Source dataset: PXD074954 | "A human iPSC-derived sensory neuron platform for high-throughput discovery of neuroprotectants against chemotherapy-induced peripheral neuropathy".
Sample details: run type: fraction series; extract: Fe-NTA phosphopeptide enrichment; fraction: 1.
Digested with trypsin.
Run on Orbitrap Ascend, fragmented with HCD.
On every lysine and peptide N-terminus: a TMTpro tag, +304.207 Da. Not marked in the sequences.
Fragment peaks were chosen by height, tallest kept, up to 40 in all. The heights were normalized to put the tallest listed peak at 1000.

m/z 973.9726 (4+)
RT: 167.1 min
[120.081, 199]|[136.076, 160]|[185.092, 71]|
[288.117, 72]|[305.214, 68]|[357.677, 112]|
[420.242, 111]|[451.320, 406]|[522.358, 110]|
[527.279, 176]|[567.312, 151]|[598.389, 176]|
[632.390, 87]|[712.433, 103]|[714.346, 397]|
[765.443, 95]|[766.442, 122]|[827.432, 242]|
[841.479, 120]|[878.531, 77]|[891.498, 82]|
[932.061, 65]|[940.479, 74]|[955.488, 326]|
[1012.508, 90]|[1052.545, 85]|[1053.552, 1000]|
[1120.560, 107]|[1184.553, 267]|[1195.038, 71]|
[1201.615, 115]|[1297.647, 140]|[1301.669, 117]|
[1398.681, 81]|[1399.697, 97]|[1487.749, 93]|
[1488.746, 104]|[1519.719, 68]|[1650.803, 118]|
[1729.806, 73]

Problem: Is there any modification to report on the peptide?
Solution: Yes. Modification(s): oxidation on M3.

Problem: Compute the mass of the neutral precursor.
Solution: The value is 3891.861 Da, the product of (m/z − 1.00728) and 4.

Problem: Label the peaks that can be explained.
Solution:
120.08 imm(F)
136.08 imm(Y)
288.12 internal GET
305.21 cleaved tag
420.24 b1+
451.32 y1+
527.28 y6++
567.31 b2+
598.39 y2+
712.43 y3+
714.35 b3+
827.43 b4+
841.48 y4+
955.49 b5+
1012.51 b6+
1053.55 y6+
1120.56 b8-CH4SO+
1184.55 b8+
1297.65 b9+
1301.67 y8+
1398.68 b10+
1487.75 y10+
1488.75 y10+ isotope
1650.80 y11+

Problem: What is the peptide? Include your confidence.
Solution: DFM(+15.99)IQGGDITTGDGTGGVSIYGETFPDENFK [0.99]

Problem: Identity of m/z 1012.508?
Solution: m/z 1012.508 is assigned as b6+, that is, the first 6 residues (DFMIQG), charge 1+.